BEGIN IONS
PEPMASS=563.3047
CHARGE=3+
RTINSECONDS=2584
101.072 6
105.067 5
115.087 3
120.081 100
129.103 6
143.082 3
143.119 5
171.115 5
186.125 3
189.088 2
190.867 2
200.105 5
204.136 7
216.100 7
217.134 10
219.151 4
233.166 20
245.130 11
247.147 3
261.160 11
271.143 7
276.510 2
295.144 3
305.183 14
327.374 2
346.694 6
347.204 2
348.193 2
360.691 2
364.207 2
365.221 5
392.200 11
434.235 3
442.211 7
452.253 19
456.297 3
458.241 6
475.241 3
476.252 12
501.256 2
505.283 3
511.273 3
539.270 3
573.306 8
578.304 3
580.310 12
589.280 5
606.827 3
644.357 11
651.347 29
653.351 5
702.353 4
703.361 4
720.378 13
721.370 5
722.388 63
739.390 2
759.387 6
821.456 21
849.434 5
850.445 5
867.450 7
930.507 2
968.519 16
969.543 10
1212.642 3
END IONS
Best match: FLSQPFFVAAQFTGK
Estimated confidence: 99%
Also possible: none in contention
Bonds covered: 12 of 14
From protein: ATP synthase subunit beta (atpD, A0A4P6I4U9)
Residues: 410-424
Measured neutral mass: 1686.892 Da
Order not fixed by the main ion series: F1-L2, G14-K15
Annotation:
204.136 y2
305.183 y3
452.253 y4
580.310 y5
651.347 y6
722.388 y7
821.456 y8
968.519 y9
1212.642 y11
606.827 y11++
261.160 b2
348.193 b3
476.252 b4
573.306 b5
720.378 b6
867.450 b7
129.103 y1-H2O
186.125 y2-H2O
458.241 b4-H2O
849.434 b7-H2O
233.166 a2
115.087 int. AA-CO
143.082 int. AA
143.119 int. VA-CO
171.115 int. VA
200.105 int. AQ
216.100 int. SQ
217.134 int. PF-CO
219.151 int. FV-CO
245.130 int. PF
247.147 int. FV
271.143 int. AAQ
295.144 int. FF
392.200 int. PFF
101.072 immonium Q
120.081 immonium F
850.445 b7-H2O iso1

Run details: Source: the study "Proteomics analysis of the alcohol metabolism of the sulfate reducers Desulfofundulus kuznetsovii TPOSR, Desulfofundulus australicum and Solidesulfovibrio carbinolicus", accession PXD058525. Proteolysis: trypsin. Instrument: Orbitrap Exploris 480; fragmentation: HCD.